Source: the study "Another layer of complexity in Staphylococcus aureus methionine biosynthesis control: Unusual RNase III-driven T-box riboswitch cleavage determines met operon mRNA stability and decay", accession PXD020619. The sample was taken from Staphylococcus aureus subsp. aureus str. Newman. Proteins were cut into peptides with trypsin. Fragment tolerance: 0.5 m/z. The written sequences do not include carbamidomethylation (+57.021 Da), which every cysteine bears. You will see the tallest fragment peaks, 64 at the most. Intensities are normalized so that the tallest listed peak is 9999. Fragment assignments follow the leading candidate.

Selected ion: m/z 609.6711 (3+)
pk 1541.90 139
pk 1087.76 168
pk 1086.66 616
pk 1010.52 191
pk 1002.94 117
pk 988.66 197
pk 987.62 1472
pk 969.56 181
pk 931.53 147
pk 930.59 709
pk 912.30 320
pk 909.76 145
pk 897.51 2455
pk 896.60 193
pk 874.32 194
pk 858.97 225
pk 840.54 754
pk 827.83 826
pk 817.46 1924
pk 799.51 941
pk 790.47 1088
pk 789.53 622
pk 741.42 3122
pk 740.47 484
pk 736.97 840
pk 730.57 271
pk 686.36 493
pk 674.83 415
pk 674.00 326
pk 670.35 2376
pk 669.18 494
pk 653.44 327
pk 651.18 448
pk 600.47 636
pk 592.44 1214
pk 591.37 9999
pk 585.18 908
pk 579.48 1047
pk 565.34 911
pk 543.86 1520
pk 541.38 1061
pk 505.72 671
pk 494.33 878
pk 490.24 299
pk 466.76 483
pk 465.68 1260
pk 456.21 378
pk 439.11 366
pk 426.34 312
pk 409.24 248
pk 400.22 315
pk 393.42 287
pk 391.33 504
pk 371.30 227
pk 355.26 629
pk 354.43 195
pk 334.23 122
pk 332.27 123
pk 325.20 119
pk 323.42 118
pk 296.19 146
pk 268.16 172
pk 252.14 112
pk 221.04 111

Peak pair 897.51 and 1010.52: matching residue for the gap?
The peaks are 113.01 apart, matching leucine or isoleucine (L/I) with residue mass 113.08.

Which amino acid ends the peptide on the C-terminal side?
Lysine, i.e. K.

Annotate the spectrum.
- 355.26: y3
- 426.34: y4
- 541.38: y5
- 670.35: y6
- 741.42: y7
- 371.30: y7^2
- 897.51: y9
- 1010.52: y10
- 505.72: y10^2
- 391.33: b4
- 490.24: b5
- 817.46: b8
- 930.59: b9
- 465.68: b9^2
- 987.62: b10
- 494.33: b10^2
- 1086.66: b11
- 543.86: b11^2
- 579.48: b12^2
- 736.97: b15^2
- 653.44: y6-NH3
- 686.36: b7-H2O
- 799.51: b8-H2O
- 827.83: b17-H2O^2
- 789.53: a8
- 931.53: b9 iso1
- 988.66: b10 iso1
- 1087.76: b11 iso1

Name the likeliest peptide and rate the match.
FGADVITILGVAEDASIK(+8.01) (prob. 0.99)

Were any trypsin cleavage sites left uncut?
Zero.